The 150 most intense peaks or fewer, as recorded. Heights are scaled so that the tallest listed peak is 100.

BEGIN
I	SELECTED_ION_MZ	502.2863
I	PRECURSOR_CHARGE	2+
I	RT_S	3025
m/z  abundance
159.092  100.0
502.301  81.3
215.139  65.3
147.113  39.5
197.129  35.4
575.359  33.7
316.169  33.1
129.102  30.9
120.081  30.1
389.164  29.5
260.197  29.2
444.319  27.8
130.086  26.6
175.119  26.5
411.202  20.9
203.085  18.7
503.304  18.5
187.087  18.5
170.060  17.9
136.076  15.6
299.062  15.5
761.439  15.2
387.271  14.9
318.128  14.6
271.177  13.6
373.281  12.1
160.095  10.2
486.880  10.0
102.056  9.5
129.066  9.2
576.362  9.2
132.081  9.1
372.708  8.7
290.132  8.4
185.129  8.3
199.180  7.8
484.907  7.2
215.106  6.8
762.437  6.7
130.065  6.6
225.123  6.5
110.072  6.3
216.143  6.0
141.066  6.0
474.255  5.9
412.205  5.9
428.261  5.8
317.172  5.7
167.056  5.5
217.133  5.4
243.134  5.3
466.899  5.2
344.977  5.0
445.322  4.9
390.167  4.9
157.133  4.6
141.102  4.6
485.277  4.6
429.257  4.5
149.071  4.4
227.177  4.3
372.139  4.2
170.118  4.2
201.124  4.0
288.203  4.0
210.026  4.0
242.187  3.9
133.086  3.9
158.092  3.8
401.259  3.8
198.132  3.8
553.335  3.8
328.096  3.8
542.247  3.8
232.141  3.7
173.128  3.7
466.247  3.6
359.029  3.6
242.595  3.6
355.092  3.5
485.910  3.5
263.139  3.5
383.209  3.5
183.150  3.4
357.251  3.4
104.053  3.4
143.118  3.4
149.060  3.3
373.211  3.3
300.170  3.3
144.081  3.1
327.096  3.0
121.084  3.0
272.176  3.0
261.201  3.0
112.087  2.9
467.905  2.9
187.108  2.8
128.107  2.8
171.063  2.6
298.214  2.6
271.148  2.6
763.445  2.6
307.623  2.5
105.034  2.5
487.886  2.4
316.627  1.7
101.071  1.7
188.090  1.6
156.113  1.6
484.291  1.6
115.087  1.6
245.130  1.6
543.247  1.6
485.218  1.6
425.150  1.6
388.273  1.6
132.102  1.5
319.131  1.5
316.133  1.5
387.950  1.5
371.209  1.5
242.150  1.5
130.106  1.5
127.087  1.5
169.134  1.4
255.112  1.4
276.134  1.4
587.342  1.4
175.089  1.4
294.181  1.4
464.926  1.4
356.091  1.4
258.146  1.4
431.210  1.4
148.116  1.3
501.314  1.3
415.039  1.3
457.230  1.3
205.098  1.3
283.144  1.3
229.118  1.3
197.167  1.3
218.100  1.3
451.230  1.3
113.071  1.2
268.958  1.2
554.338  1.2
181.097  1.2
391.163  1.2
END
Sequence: ELWMALIK
Conf.: 0.99
Alternative assignments: none
Modifications: none; Elemental formula: C48H78N10O11S; Intensity explained: 53%; Organism: Homo sapiens; Measured neutral mass: 1002.558 Da; Order not shown by the fragments: E1-L2
Marked peaks: a1 = 102.06, imm M = 104.05, y1-H2O = 129.10, y1-NH3 = 130.09, y1-H2O M+1 = 130.11, y1 = 147.11, y1 M+1 = 148.12, AL-CO internal = 157.13, imm W = 159.09, imm W M+1 = 160.10, MA-CO internal = 175.09, AL internal = 185.13, LI-CO internal = 199.18, MA internal = 203.09, a2 = 215.14, a2 M+1 = 216.14, b2-H2O = 225.12, LI internal = 227.18, y2-H2O = 242.19, b2 = 243.13, y2 = 260.20, y2 M+1 = 261.20, LW-CO internal = 272.18, WM-CO internal = 290.13, ALI internal = 298.21, LW internal = 300.17, MAL internal = 316.17, MAL internal M+1 = 317.17, WM internal = 318.13, WM internal M+1 = 319.13, y6-NH3^2+ = 372.71, y6-NH3^2+ M+1 = 373.21, y3 = 373.28, WMA internal = 389.16, WMA internal M+1 = 390.17, b3-H2O = 411.20, b3-H2O M+1 = 412.21, LWM internal = 431.21, y4 = 444.32, y4 M+1 = 445.32, b4-H2O = 542.25, b4-H2O M+1 = 543.25, y5 = 575.36, y5 M+1 = 576.36, y6 = 761.44, y6 M+1 = 762.44, y6 M+2 = 763.45

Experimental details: Taxon: Homo sapiens. Sample details: material: ejaculated spermatozoa. Digested with trypsin. Method used for fragmentation: HCD.